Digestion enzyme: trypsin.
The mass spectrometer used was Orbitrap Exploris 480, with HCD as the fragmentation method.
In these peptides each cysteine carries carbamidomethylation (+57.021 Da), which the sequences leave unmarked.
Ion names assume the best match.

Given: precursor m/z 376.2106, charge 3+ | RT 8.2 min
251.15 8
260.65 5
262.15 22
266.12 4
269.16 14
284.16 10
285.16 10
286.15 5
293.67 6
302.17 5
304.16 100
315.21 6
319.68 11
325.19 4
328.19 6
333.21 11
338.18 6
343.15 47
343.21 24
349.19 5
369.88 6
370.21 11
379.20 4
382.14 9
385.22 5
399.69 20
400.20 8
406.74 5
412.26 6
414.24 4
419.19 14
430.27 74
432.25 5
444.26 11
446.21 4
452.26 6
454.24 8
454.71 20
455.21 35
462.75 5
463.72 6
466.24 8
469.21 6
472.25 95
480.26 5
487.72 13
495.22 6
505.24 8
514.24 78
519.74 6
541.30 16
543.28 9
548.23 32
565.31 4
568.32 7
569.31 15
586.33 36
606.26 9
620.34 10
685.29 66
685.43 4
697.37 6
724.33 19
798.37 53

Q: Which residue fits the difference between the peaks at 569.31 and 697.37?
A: That is a gap of 128.06, so it matches glutamine (Q) (residue mass 128.06).

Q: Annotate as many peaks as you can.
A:
472.25 b4
430.27 y4
343.21 b3
541.30 y5-17
569.31 b5
319.68 y6-17(2+)
444.26 a4
370.21 p-18(3+)
333.21 y3
285.16 b5(2+)
284.16 int(PVS)
454.24 b4-18
315.21 a3
697.37 b6
412.26 y4-18
328.19 y6(2+)
349.19 b6(2+)
385.22 int(RVE)
325.19 int(QPV)

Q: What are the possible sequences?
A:
* SRVEPQPVSK (prob. 99%)
Another precursor seems to contribute: VTQLHEDER (3+, m/z 376.19): y2 304.16, y3 419.19, y4 548.23, y5 685.29, y6 798.37